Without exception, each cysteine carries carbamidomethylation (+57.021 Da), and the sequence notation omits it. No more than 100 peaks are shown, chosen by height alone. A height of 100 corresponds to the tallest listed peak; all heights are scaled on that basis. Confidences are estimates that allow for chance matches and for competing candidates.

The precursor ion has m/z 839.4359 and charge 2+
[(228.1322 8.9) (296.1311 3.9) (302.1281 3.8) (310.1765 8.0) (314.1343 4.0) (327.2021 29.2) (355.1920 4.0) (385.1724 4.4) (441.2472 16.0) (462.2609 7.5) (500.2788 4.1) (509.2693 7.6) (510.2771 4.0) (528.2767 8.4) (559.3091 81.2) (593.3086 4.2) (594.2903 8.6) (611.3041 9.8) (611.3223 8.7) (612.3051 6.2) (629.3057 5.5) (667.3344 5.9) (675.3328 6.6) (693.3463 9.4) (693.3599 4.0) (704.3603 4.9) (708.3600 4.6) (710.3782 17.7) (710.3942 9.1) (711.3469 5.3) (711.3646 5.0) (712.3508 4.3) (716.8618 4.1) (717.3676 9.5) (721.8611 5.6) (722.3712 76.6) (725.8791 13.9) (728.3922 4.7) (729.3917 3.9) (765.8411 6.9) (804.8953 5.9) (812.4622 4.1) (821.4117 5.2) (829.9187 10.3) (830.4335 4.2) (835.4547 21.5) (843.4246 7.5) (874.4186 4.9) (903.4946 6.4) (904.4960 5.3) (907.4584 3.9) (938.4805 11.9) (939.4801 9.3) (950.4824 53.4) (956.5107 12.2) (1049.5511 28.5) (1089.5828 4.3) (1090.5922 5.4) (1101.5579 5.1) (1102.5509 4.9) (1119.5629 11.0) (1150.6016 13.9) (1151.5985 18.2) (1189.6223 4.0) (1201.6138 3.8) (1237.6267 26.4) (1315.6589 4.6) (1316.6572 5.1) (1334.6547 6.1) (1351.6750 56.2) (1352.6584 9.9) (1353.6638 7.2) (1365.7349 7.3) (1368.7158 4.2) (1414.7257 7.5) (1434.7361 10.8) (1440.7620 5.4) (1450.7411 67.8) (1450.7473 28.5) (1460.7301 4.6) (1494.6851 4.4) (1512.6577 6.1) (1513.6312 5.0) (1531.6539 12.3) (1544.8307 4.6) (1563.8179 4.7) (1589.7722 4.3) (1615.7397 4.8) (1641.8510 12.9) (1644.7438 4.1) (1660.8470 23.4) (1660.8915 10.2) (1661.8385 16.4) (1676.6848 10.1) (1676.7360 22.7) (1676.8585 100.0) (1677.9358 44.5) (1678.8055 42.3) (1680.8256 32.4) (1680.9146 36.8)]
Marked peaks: y4 = 462.2609; y5 +P = 559.3091; y6 +Y = 722.3712; y7 +I = 835.4547; y8 +D = 950.4824; y9 +V = 1049.5511; y10 +T = 1150.6016; y11 +S = 1237.6267; y12 +N = 1351.6750; y13 +V = 1450.7411; y13^2 = 725.8791; y14 +I = 1563.8179; b2 +NI = 228.1322; b3 +V = 327.2021; b4 +N = 441.2472; b5 +S = 528.2767; b7 +TV = 728.3922; b8 +D = 843.4246; b9 +I = 956.5107; b10 +Y = 1119.5629; y6-H2O = 704.3603; y12-NH3 = 1334.6547; y12-H2O^2 = 667.3344; y13-H2O^2 = 716.8618; y13-NH3^2 = 717.3676; b3-NH3 = 310.1765; b7-H2O = 710.3782; b7-NH3 = 711.3646; b10-H2O = 1101.5579; a5 = 500.2788; prec-H2O^2 = 830.4335; internal PSQ(+0.98) = 314.1343; b7 13C = 729.3917; y10 13C = 1151.5985
Peptide call: NIVNSTVDIYPSQ(+0.98)VK
Reliability: 95%
Mods: deamidation on Q13
Elemental formula: C74H120N18O26
Theoretical neutral mass: 1676.8621 Da
Error: -2.9 ppm
Cleavages seen: 11 of 14
Source protein: T9SS C-terminal target domain-containing protein (D1632_17680, A0A3M7L6A9)
Organism: Chryseobacterium nematophagum
Observed mass: 1676.857 Da
Residues whose order the peaks leave open: S12-K15

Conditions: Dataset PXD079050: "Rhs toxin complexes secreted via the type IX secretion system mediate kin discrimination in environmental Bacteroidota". Sample species: Chryseobacterium nematophagum. The sample: material: culture supernatant (secreted proteins); genotype: wild type; time: overnight culture; extract: TCA precipitation. The peptides come from proteins digested with trypsin. The data come from timsTOF HT.